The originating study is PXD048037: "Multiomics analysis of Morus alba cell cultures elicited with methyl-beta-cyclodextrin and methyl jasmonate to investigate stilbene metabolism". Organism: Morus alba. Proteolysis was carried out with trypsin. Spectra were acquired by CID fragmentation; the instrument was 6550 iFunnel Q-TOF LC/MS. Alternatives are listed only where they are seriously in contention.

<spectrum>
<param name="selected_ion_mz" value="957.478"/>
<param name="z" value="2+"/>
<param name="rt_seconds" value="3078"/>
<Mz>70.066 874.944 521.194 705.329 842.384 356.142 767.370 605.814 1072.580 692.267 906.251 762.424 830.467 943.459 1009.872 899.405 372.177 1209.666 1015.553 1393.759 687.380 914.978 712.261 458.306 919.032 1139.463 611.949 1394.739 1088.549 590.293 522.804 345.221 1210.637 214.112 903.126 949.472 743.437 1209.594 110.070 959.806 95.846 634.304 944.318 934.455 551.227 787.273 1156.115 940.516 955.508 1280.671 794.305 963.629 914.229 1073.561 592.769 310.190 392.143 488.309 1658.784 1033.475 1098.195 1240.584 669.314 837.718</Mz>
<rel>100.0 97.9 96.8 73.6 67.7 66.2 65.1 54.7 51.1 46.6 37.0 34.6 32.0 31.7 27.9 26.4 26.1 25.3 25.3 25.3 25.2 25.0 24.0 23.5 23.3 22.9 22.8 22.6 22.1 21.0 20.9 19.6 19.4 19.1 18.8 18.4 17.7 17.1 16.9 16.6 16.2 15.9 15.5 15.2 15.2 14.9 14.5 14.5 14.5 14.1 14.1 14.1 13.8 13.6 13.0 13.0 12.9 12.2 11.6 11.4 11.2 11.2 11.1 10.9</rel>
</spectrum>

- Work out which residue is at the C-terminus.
  Arginine (R).

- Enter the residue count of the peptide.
  18 residues long.

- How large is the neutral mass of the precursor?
  1912.941 Da, the result of (m/z minus 1.00728) times 2.

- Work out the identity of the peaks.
  y3 345.221, y4 458.306, y7 743.437, y8 830.467, y10 1015.553, y11 1072.580, y13 1280.671, y14 1393.759, y17^2 874.944, b4 521.194, b6 705.329, b7 842.384, b8 899.405, EEL internal 372.177, imm(P) 70.066, imm(H) 110.070

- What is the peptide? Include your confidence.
  (+27.99)-HPEELAHGANSGLDIAVR
Confidence in the match: fairly high
Next best: none

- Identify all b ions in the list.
  b4, b6, b7 and b8.